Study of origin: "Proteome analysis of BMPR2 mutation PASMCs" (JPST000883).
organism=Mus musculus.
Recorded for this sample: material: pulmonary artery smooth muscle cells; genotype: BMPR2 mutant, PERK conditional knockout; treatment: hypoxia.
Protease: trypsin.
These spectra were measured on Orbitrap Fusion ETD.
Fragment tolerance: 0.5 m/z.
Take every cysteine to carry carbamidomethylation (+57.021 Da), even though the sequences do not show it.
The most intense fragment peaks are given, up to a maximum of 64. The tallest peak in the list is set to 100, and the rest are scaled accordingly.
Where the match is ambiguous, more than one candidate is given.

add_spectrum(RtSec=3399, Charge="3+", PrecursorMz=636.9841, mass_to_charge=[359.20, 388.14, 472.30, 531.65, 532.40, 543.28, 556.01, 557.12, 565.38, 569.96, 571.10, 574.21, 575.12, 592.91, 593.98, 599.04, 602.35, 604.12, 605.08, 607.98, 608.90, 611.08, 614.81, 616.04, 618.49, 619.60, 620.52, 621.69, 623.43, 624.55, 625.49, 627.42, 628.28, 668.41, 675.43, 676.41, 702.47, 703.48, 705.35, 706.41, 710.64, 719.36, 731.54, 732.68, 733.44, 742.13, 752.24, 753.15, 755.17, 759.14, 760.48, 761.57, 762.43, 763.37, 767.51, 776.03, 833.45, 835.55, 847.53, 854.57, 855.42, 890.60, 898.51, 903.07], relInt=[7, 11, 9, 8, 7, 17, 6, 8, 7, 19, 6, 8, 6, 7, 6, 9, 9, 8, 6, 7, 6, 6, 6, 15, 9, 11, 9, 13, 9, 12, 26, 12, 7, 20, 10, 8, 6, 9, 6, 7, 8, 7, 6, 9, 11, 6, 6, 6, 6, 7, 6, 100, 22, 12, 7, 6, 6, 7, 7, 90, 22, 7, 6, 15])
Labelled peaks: 359.20 y3, 472.30 y4, 543.28 y5, 706.41 y6, 668.41 y12^2+, 761.57 y14^2+, 854.57 y15^2+, 599.04 y16^3+, 388.14 b3, 574.21 b5, 602.35 b11^2+, 719.36 b13^2+
ID: NSWGESWGNKGYALLAR
Chance of being right: 0.99
Modifications: none; Formula: C86H125N25O25; Calculated mass: 1907.9278 Da; Error: +1.4 ppm; Matched intensity: 39%; Backbone bonds with an ion: 8 of 16; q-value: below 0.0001; Observed mass: 1907.930 Da; Order not shown by the fragments: G4-E5, S6-G11, L15-R17